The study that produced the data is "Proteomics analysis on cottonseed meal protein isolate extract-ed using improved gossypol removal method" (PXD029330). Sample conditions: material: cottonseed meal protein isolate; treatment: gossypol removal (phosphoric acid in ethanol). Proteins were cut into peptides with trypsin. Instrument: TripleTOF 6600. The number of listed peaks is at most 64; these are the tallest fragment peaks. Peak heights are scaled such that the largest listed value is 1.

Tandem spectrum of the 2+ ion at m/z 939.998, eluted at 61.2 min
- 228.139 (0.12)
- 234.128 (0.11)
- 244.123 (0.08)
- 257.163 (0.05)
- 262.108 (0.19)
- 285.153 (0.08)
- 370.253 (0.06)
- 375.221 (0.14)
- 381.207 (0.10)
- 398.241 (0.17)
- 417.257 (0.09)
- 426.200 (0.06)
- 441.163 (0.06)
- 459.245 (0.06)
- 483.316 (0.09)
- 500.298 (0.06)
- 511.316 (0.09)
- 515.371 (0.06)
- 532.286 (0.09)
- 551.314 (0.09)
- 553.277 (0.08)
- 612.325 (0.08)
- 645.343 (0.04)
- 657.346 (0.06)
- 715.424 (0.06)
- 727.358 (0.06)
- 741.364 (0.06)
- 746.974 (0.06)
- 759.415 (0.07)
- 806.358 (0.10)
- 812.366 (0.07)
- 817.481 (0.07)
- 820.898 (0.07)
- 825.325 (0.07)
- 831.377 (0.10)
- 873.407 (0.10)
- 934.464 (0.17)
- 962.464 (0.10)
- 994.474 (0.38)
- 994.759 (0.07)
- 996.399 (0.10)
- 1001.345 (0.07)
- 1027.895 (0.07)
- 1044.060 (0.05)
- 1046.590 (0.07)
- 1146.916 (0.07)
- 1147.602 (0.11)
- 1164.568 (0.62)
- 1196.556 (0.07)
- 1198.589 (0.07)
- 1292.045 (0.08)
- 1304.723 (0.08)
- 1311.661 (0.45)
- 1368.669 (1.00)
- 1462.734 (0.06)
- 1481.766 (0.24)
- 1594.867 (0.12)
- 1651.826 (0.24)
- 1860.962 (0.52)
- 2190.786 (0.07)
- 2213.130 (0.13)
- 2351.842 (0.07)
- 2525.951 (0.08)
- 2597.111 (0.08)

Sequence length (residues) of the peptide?
The peptide has 17 residues.

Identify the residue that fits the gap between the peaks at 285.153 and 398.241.
Gap 113.088: leucine or isoleucine (L/I), residue mass 113.084.

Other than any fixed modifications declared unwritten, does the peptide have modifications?
Modifications to report: none.

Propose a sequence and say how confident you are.
1. NLGLLGFGLYNGQDNKR [99%]

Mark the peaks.
417.257  y3
532.286  y4
994.474  y8
1164.568  y10
1311.661  y11
1368.669  y12
1481.766  y13
741.364  y13++
1651.826  y15
285.153  b3
398.241  b4
511.316  b5
715.424  b7
1462.734  b14
381.207  b4-NH3
551.314  b6-NH3
257.163  a3

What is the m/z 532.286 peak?
m/z: 532.286 | Ion: y4 | Description: the last 4 residues (DNKR), charge 1+

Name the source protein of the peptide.
Vicilin GC72-A (LOC107928550, A0A1U8LQ34), residues 524 to 540 (other genes whose proteins hold it: 1).

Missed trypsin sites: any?
1 (after K16).

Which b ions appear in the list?
b3, b4, b5, b7 and b14.